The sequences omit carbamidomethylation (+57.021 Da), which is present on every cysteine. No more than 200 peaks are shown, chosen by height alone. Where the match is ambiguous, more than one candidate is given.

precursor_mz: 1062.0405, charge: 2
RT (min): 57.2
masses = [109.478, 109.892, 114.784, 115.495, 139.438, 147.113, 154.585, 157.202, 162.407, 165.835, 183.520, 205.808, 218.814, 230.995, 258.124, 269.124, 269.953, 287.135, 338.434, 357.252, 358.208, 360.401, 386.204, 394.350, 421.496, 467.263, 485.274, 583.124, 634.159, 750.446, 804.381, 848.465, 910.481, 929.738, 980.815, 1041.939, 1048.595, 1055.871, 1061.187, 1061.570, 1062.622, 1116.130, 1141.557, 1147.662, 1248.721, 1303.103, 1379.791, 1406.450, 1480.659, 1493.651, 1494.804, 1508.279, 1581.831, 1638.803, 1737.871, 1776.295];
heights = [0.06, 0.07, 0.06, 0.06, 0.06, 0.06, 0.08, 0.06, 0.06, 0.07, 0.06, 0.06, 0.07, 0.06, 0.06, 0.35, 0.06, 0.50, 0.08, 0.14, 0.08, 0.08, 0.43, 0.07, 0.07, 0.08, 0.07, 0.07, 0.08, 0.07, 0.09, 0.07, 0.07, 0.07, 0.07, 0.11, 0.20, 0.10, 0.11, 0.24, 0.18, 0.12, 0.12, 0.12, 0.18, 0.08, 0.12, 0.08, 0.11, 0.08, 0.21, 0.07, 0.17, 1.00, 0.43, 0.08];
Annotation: 147.11 y1 +K; 357.25 y3 +PL; 848.47 y7; 1638.80 y15; 1737.87 y16 +V; 287.14 b3 +GTQ; 386.20 b4 +V; 485.27 b5 +V; 910.48 y17-NH3^2; 269.12 b3-H2O; 467.26 b5-H2O; 358.21 a4
What it could be:
1. GTQVVGSDMTVTVEFTNPLK	0.85
PTMs: none
Chemical formula: C92H151N23O32S
Mass error: +2.3 ppm
Matched intensity: 44%
Neutral mass: 2122.066 Da

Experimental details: Sample origin: Homo sapiens. These are HCD spectra.